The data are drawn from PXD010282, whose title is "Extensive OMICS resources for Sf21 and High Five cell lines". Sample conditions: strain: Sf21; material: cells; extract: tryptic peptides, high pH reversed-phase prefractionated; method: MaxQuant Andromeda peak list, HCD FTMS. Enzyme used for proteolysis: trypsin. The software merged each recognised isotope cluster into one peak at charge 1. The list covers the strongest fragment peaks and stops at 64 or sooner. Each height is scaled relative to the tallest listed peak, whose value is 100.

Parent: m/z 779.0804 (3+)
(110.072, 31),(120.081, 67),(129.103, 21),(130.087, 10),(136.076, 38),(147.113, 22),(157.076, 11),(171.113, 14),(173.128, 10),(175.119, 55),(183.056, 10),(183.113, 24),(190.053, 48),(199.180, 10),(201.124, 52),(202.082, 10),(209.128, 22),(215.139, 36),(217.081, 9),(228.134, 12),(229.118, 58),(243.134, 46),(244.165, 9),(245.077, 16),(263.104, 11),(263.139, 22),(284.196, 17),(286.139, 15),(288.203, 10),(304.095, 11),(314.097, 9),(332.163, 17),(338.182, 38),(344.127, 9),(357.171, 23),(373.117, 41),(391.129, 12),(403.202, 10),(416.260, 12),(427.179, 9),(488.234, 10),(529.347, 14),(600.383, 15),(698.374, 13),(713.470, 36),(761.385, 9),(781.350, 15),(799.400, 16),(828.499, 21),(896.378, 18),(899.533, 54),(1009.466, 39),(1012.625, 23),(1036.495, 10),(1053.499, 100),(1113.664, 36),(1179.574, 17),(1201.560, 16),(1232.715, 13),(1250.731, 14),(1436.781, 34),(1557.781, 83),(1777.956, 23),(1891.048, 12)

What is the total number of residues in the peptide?
It contains 21 residues.

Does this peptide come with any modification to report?
No.

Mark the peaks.
110.072 (imm(H)); 175.119 (y1); 201.124 (a2); 229.118 (b2); 288.203 (y2); 416.260 (y3); 427.179 (b4-18); 529.347 (y4); 600.383 (y5); 713.470 (y6); 828.499 (y7); 899.533 (y8); 1012.625 (y9); 1113.664 (y10); 1232.715 (y11-18); 1250.731 (y11); 1436.781 (y13); 1777.956 (y16); 1891.048 (y17)

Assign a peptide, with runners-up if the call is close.
LDESLNNLGEHTIADLALQIR [0.99]